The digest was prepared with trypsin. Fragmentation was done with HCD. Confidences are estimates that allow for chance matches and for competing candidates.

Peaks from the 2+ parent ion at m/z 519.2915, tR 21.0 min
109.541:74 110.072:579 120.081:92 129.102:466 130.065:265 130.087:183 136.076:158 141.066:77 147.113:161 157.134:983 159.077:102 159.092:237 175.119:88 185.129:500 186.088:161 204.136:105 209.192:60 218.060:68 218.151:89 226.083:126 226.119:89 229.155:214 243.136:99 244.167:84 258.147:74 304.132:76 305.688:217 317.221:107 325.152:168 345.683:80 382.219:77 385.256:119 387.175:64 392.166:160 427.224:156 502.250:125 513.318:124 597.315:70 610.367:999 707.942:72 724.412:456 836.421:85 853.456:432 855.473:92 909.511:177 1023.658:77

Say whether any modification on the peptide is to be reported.
Nope.

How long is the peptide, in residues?
Residues: 9.

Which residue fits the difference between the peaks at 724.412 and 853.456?
The two peaks differ by 129.044; this matches glutamate (E), residue mass 129.043.

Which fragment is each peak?
* 229.155 = y2
* 385.256 = y3
* 513.318 = y4
* 610.367 = y5
* 305.688 = y5++
* 724.412 = y6
* 853.456 = y7
* 185.129 = b2
* 836.421 = y7-NH3
* 157.134 = a2
* 226.119 = PQ internal
* 243.136 = LE internal
* 382.219 = PQR internal

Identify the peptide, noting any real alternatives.
ALENPQRPL
Match probability: 0.99

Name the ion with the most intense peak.
The ion at m/z 610.367 is y5, corresponding to the last 5 residues (PQRPL), charge 1+.

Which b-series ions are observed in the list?
b2.

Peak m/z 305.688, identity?
The peak at m/z 305.688 is assigned to y5++, which represents the last 5 residues (PQRPL), charge 2+.